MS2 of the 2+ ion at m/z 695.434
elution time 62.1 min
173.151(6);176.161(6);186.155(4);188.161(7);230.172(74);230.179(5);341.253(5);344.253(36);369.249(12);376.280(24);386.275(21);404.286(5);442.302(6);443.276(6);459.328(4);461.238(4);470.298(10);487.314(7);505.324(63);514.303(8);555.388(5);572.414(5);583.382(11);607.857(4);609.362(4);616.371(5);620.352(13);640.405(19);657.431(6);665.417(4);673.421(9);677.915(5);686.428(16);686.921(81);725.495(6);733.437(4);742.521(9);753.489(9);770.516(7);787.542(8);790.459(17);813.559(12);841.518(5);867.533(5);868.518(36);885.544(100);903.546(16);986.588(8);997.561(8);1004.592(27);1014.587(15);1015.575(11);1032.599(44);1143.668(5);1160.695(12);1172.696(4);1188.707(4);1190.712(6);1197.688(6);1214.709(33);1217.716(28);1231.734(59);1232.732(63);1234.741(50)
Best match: [+229.1629]-RTLGIDEK[+229.1629]
Reliability: 0.99
Chemical formula: C55[13C]8H110N14[15N]2O18
Protein: Transcriptional regulator, AbrB family (Dhaf_0065, B8FY29)
Residues: 24-31
Protein's organism: Desulfitobacterium hafniense
Order not fixed by the main ion series: none
Assignments:
| m/z | ion |
|---|---|
| 230.172 | whole tag |
| 376.280 | y1 |
| 386.275 | b1 |
| 443.276 | b6^2 |
| 459.328 | a2 |
| 470.298 | b2-NH3 |
| 487.314 | y2-H2O |
| 505.324 | y2 |
| 572.414 | a3 |
| 583.382 | b3-NH3 |
| 620.352 | y3 |
| 640.405 | b4-NH3 |
| 657.431 | b4 |
| 686.428 | parent-H2O^2 |
| 686.921 | parent-NH3^2 |
| 733.437 | y4 |
| 742.521 | a5 |
| 753.489 | b5-NH3 |
| 770.516 | b5 |
| 790.459 | y5 |
| 867.533 | b6-H2O |
| 868.518 | b6-NH3 |
| 885.544 | b6 |
| 903.546 | y6 |
| 986.588 | y7-H2O |
| 997.561 | b7-NH3 |
| 1004.592 | y7 |
| 1014.587 | b7 |

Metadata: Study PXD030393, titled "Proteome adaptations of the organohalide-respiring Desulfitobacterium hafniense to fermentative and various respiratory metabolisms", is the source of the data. This sample is of Desulfitobacterium hafniense DCB-2 origin. Conditions of this sample: strain: DCB-2; material: cells; extract: OFF-Gel peptide fraction; fraction: 07. Digestion protease: trypsin. How were the spectra acquired? On Orbitrap Fusion Lumos, using HCD.